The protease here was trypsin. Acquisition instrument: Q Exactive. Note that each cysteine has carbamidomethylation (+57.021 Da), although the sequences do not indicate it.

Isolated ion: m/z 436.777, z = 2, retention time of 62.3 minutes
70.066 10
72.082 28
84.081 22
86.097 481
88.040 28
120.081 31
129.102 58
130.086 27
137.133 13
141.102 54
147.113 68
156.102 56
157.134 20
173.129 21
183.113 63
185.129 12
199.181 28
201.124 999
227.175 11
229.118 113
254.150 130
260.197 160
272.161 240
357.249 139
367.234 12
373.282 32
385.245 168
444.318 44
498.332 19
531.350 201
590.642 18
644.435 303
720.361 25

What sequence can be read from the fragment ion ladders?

The uncharged mass of the precursor at m/z 436.777 (2+) is 871.539 Da.

y ions in order from the C-terminus, measured from water plus a proton (19.018):
y1 147.113: +128.095 = K
y2 260.197: +113.084 = L/I
y3 373.282: +113.085 = L/I
y4 444.318: +71.036 = A
y5 531.350: +87.032 = S
y6 644.435: +113.085 = L/I
End of the y ladder to MH+: 228.11 = a gap that may be D + L/I, or E + V, or M + P (this step gives no order)

Result: (228.11 Da)LSALLK, incomplete where a mass is shown. L = Leu or Ile.

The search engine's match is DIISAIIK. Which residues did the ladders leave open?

The gap of 228.11 is DI, calculated 228.111.
Whole peptide: calculated 871.538 Da, measured 871.539.

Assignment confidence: almost certain, 99%
Assigned peaks: {"84.081": "immonium K-NH3", "86.097": "immonium L/I", "88.040": "a1", "129.102": "y1-H2O", "130.086": "y1-NH3", "147.113": "y1", "157.134": "internal AI-CO", "185.129": "internal AI", "199.181": "internal II-CO", "201.124": "a2", "227.175": "internal II", "229.118": "b2", "254.150": "internal ISA-H2O", "260.197": "y2", "272.161": "internal ISA", "373.282": "y3", "385.245": "internal IISA", "444.318": "y4", "531.350": "y5", "644.435": "y6"}